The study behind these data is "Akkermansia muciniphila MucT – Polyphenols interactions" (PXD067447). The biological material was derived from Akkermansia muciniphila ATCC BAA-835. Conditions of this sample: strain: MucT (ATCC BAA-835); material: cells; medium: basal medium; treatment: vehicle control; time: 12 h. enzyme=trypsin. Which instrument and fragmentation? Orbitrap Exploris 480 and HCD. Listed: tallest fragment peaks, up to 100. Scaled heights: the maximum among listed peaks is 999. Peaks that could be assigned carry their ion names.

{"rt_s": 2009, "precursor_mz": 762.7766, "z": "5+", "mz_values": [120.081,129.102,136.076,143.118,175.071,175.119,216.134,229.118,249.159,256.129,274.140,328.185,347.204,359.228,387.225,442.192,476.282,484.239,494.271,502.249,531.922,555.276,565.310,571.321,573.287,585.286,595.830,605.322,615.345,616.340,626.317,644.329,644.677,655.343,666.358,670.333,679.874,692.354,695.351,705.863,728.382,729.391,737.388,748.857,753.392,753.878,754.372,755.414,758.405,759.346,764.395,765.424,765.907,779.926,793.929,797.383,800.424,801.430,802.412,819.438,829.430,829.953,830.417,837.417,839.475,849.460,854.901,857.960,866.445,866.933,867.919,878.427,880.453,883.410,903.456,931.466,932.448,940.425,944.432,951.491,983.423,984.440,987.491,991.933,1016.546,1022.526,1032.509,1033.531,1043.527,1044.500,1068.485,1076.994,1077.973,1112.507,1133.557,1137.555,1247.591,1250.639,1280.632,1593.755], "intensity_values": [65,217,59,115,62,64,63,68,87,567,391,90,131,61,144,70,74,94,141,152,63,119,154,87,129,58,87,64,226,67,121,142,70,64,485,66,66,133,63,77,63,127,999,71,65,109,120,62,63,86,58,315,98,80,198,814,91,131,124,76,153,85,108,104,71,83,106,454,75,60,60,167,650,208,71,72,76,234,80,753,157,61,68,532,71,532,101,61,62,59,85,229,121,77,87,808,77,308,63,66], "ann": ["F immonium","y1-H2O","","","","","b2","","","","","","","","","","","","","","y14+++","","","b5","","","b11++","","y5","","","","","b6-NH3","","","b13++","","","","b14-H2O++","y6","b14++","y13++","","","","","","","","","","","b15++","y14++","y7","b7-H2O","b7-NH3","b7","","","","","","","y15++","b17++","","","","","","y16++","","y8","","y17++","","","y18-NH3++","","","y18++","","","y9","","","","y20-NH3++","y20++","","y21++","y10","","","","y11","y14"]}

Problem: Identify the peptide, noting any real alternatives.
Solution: SKNQLTFKVSGPADIAGICNGDPTDFTTMANPENKK
Estimated confidence: confident
Looks chimeric with: SSVLDAADVTAFTAR [z=2] - b2 175.071, y1 175.119, b3 274.140, y3 347.204, b4 387.225, y4 494.271, b5 502.249, y5 565.310, b6 573.287, b7 644.329, y6 666.358, y7 765.424, y8 880.453, y9 951.491, y10 1022.526, y11 1137.555, y12 1250.639